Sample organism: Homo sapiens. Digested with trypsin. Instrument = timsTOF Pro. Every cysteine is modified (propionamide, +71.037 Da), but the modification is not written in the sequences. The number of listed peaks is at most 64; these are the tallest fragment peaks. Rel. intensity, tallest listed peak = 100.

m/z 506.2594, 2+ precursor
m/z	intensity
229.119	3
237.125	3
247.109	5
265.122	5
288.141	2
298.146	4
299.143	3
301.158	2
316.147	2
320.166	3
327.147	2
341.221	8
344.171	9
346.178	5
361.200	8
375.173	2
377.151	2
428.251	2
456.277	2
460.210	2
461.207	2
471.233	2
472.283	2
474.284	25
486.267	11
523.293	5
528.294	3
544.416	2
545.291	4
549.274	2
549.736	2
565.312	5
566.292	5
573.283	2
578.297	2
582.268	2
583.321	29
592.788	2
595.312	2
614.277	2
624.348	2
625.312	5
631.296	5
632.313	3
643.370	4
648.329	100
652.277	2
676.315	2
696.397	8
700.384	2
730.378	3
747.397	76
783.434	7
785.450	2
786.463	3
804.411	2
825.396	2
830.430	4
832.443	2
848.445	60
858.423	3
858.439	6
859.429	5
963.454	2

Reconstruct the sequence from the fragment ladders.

With m/z 506.2594 and charge 2+, the precursor has a neutral mass of 1010.504 Da.

Stepping through the y ions from the C-terminus, beginning from water plus a proton (19.018):
y2 361.200: +342.182 = a gap consistent with R + W
y3 474.284: +113.084 = L/I
y4 648.329: +174.045 = C(+71.04)
y5 747.397: +99.068 = V
y6 848.445: +101.048 = T
Going from the last y ion to the whole peptide (MH+): 163.07 = Y

The steps fix YTVCL(342.182 Da), where a mass stands for residues that they leave open. Leu and Ile weigh the same, so both are written L.

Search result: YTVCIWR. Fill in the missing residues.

342.182 Da is WR, whose residues add up to 342.180.
Whole peptide: calculated 1010.501 Da, measured 1010.504.

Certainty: 99%
Labelled peaks:
a2 237.125
b2-H2O 247.109
b2 265.122
int CI 288.141
y2-NH3 344.171
b3-H2O 346.178
y2 361.200
int TVC 375.173
y3 474.284
int VCIW 573.283
y4-NH3 631.296
y4 648.329
y5-NH3 730.378
y5 747.397
y6-H2O 830.430
y6 848.445